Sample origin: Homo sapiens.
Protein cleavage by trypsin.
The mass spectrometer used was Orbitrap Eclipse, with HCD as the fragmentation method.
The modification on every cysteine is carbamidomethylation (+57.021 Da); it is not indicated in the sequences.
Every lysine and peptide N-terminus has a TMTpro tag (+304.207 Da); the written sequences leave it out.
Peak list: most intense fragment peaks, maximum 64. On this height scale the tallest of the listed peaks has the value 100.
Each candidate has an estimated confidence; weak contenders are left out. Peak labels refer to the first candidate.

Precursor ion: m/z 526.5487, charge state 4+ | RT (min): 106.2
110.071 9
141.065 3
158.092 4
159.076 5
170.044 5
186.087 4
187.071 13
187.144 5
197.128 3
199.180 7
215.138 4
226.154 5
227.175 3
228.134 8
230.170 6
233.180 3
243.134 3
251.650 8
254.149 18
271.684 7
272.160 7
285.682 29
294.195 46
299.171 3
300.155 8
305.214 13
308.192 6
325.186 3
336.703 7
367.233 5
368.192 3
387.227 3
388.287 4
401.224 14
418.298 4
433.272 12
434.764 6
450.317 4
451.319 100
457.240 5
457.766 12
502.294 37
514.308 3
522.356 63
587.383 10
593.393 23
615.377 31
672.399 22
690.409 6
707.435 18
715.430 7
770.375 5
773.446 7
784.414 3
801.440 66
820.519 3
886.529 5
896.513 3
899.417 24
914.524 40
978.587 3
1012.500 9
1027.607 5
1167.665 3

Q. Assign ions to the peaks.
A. 141.07 [GT-H2O internal], 158.09 [NA-CO internal], 159.08 [GT internal], 186.09 [NA internal], 187.07 [GE internal], 187.14 [TL-CO internal], 197.13 [TL-H2O internal], 199.18 [LI-CO internal], 215.14 [TL internal], 227.18 [LI internal], 228.13 [LN internal], 243.13 [EL internal], 254.15 [IGT-H2O internal], 272.16 [IGT internal], 299.17 [LNA internal], 300.16 [LGE internal], 305.21 [cleaved tag], 433.27 [b1], 451.32 [y1], 502.29 [b2-H3PO4], 522.36 [y2], 593.39 [y3], 615.38 [b3-H3PO4], 672.40 [b4-H3PO4], 690.41 [y4-NH3], 707.44 [y4], 770.38 [b4], 801.44 [b5-H3PO4], 820.52 [y5], 899.42 [b5], 914.52 [b6-H3PO4], 978.59 [y7], 1012.50 [b6], 1027.61 [b7-H3PO4]

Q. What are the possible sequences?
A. QS(ph)LGELIGTLNAAK
Assignment confidence: 0.99
Lower-ranked matches: none close